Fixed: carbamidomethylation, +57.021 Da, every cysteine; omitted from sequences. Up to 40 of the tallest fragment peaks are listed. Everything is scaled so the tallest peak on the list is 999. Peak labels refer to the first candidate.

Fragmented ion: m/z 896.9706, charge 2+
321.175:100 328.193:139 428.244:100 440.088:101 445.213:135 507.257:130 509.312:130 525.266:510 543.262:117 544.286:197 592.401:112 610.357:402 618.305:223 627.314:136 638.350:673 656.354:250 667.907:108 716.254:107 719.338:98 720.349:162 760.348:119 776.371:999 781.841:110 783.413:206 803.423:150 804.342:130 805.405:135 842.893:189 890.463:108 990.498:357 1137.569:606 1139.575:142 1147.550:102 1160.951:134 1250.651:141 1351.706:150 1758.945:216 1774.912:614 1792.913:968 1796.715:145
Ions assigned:
- y4, 618.31
- y5, 719.34
- y6, 776.37
- y8, 990.50
- y9, 1137.57
- y10, 1250.65
- y11, 1351.71
- b3, 328.19
- b6, 656.35
- b7, 803.42
- b5-H2O, 525.27
- b6-H2O, 638.35
- precursor, 1792.91
Candidates:
#1 EVVNTIFTIGTQEWR (0.99)
PTMs: none
Calculated mass: 1791.9155 Da
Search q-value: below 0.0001
Protein: Hydrogenase expression/formation protein HypD (Fjoh_3912, A5FCZ4)
Protein positions: 260-274
Taxon: Flavobacterium johnsoniae

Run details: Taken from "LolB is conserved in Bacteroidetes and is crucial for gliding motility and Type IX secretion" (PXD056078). The sample under study is from Flavobacterium johnsoniae. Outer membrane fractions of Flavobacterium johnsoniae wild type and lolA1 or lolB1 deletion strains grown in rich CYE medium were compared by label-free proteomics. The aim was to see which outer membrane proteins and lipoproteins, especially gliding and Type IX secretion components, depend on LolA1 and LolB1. Protease used: trypsin. Tandem mass spectra were obtained on timsTOF Pro.